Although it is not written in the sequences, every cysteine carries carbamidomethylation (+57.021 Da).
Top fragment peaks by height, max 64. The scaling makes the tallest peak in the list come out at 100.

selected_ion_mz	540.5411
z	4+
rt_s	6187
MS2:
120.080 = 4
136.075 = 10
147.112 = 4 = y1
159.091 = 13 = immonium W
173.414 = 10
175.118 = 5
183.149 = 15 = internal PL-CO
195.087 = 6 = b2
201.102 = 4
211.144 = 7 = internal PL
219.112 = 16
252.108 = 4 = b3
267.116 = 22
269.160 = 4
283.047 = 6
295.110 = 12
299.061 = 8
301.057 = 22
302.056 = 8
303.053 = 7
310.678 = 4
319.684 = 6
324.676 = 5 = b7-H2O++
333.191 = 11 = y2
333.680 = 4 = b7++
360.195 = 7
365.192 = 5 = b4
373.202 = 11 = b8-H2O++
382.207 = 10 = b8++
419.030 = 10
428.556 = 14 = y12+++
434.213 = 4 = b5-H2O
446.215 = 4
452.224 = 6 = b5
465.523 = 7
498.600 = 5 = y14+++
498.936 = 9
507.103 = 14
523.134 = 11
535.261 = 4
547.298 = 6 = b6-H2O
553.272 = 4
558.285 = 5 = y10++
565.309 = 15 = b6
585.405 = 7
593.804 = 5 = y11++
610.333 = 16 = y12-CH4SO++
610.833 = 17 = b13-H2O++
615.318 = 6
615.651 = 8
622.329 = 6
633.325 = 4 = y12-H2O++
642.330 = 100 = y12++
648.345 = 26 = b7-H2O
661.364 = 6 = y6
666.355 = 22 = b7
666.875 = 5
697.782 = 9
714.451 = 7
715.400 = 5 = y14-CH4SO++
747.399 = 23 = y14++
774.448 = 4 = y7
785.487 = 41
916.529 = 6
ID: GHGLSITPLPAGHM(+15.99)IGGTIWK - 99%
Mods: oxidation on M14 | Elemental formula: C98H155N27O26S | Monoisotopic mass: 2158.1357 Da | Precursor mass error: -0.2 ppm | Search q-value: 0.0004 | Protein match: Cleavage and polyadenylation specificity factor subunit 2 (CPSF2, Q9P2I0) | Location: 141-161 | Organism: Homo sapiens | Neutral mass: 2158.135 Da | Stretches of unproven order: G1-H2, G12-M14, G16-I19

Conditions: The sample originates from Homo sapiens. Serum digested with trypsin after RapiGest, reduction and alkylation; C18 cleanup; neuraminidase desialylation; Jacalin lectin weak affinity chromatography for T/Tn glycopeptides; high-pH fractionation; Orbitrap Fusion HCD DDA. Conditions of this sample: material: cells; extract: tryptic digest, VVA lectin enrichment (Tn glycopeptides). Proteolytic enzyme: trypsin. The instrument was Orbitrap Fusion, and the fragmentation method was HCD.